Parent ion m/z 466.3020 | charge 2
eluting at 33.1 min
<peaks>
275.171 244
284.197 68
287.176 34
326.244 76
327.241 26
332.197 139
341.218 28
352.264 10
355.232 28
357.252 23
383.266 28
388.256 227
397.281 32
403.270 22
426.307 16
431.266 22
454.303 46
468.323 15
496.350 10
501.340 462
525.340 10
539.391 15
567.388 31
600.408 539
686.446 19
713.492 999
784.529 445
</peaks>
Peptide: FALVLLGAK
Estimated probability: 99%
Modified residues: none | Elemental formula: C46H78N10O10 | Calculated monoisotopic mass: 930.5902 Da | Precursor error: -0.8 ppm | Matched intensity: 93% | Cleavages seen: 6 of 8 | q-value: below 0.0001 | Protein: DNA-directed RNA polymerase subunit omega (rpoZ, Q1D2S6) | Residues: 17-25 | Measured neutral mass: 930.589 Da
What each peak is: 275.171 is y3+; 284.197 is ALV internal; 326.244 is LVL internal; 332.197 is b3+; 355.232 is LLGA internal; 357.252 is y7++; 383.266 is VLLG internal; 388.256 is y4+; 397.281 is ALVL internal; 403.270 is a4+; 431.266 is b4+; 501.340 is y5+; 600.408 is y6+; 713.492 is y7+; 784.529 is y8+

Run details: The analysed material came from Myxococcus xanthus DK 1622. Cells grown exponentially in 1% CTT broth; whole-cell SLS lysis, trypsin digest and DIA, or biotin labelling, streptavidin pull-down and on-bead digest with DDA; nanoLC C18, Orbitrap Exploris 480, HCD. Recorded for this sample: strain: DK1622 background; material: cells. The digesting enzyme was trypsin. The instrument was Orbitrap Exploris 480, and the fragmentation method was HCD.